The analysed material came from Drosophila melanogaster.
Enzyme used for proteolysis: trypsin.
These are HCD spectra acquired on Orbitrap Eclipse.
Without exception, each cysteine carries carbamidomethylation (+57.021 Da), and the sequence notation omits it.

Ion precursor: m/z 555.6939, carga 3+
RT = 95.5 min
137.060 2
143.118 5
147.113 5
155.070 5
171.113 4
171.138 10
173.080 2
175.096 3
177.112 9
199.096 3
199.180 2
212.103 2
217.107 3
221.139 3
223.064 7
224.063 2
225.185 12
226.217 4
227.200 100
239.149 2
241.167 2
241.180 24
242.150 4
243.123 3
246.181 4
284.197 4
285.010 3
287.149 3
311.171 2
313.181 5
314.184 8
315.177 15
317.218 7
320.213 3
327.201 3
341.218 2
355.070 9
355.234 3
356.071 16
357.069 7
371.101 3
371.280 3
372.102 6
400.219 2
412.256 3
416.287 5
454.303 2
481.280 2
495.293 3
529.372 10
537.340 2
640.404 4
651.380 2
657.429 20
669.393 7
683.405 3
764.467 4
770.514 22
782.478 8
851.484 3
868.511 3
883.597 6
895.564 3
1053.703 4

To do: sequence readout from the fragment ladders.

Precursor (3+) at m/z 555.6939: neutral mass 1664.060 Da.

y series read C-terminus first; origin at water plus a proton (19.018):
y1 147.113: +128.095 = K
y2 246.181: +99.068 = V
y3 317.218: +71.037 = A
y4 416.287: +99.069 = V
y5 529.372: +113.085 = L/I
y6 657.429: +128.057 = Q
y7 770.514: +113.085 = L/I
y8 883.597: +113.083 = L/I
y10 1053.703: +170.106 = possibly A + V, or G + L/I
Step from the last y ion to MH+: 611.36 = a stretch that the mass alone does not identify

Here is the b series, read from the N-terminus and starting from a proton (1.007):
b2 171.113: +170.106 = possibly A + V, or G + L/I
b 669.393: +498.280 = a stretch that the mass alone does not identify
b 782.478: +113.085 = L/I
b 895.564: +113.086 = L/I

Between the cleavages of b 171.113 and y 1053.703, by the precursor mass: 441.26 = a stretch that the mass alone does not identify
Between the cleavages of b 669.393 and y 1053.703, by the precursor mass: 57.02 = G

So far the sequence reads <170.106><441.26>GLLLQLVAVK, with masses in place of the unread parts. Any L could be I.

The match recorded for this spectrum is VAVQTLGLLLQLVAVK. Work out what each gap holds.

170.106 Da is VA, whose residues add up to 170.106.
441.26 Da is VQTL, whose residues add up to 441.259.
Peptide mass: 1664.060 Da (calculated).

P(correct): 99%
Fragment assignments: 147.11 [y1]; 246.18 [y2]; 317.22 [y3]; 416.29 [y4]; 529.37 [y5]; 657.43 [y6]; 770.51 [y7]; 883.60 [y8]; 1053.70 [y10]; 171.11 [b2]; 669.39 [b7]; 782.48 [b8]; 895.56 [b9]; 640.40 [y6-NH3]; 481.28 [b5-H2O]; 651.38 [b7-H2O]; 764.47 [b8-H2O]; 143.12 [a2]; 284.20 [internal-LGL]; 341.22 [internal-QLV]; 355.23 [internal-LLQ]; 400.22 [internal-AVQT]; 412.26 [internal-QLVA]; 454.30 [internal-LQLV]